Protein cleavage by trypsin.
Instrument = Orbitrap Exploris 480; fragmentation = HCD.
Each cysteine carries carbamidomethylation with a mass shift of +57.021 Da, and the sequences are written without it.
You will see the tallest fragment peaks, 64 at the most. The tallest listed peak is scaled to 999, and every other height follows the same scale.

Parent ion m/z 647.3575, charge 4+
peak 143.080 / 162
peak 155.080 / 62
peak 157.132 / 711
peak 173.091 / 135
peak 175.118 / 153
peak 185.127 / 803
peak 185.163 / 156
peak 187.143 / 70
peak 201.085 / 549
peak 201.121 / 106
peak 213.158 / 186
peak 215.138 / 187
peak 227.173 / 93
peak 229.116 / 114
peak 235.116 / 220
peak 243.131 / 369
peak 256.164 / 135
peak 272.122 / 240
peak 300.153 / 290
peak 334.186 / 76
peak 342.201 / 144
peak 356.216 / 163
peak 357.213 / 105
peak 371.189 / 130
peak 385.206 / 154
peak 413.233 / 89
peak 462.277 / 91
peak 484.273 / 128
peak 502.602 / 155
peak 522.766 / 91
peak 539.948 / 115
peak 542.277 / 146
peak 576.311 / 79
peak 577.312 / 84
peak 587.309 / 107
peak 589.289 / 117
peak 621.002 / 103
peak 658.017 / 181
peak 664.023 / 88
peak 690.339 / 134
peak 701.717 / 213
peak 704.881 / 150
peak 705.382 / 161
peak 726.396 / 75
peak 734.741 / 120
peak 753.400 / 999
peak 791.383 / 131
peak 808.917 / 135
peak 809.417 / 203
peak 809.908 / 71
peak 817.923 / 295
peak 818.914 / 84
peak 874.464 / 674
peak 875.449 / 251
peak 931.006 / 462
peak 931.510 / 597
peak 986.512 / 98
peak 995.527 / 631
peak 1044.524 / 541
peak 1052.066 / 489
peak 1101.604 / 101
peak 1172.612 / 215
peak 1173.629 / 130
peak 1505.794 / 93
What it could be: {"LAAEVLEIIEPHVKPGVTTGELDR": 0.99}
PTMs: none
Molecular formula: C115H192N30O37
Theoretical neutral mass: 2585.4065 Da
Precursor mass error: -2.2 ppm
Intensity explained: 91%
Bond coverage: 16 of 23
Observed mass: 2585.401 Da
Order not shown by the fragments: L1-A2, H12-V13, P15-V17, G20-D23
What each peak is:
- AA internal, 143.080
- PG internal, 155.080
- a2, 157.132
- AE-CO internal, 173.091
- y1, 175.118
- b2, 185.127
- VL-CO internal, 185.163
- AE internal, 201.085
- VT internal, 201.121
- VL internal, 213.158
- LE-CO internal, 215.138
- II internal, 227.173
- EV internal, 229.116
- PH internal, 235.116
- LE internal, 243.131
- b3, 256.164
- AAE internal, 272.122
- AEV internal, 300.153
- PHV internal, 334.186
- EVL internal, 342.201
- LEI internal, 356.216
- a4, 357.213
- AAEV internal, 371.189
- b4, 385.206
- AEVL internal, 413.233
- PHVK internal, 462.277
- b5, 484.273
- y14^3, 502.602
- y10^2, 522.766
- y5, 589.289
- y17^3, 621.002
- y18^3, 664.023
- y6, 690.339
- y19^3, 701.717
- y13^2, 704.881
- y13^2 iso1, 705.382
- b7, 726.396
- y20^3, 734.741
- y14^2, 753.400
- y7, 791.383
- y15-H2O^2, 808.917
- y15-NH3^2, 809.417
- y15^2, 817.923
- y16^2, 874.464
- y17^2, 931.006
- y17^2 iso1, 931.510
- y18-H2O^2, 986.512
- y18^2, 995.527
- y10, 1044.524
- y19^2, 1052.066
- y20^2, 1101.604
- y11, 1172.612
- y14, 1505.794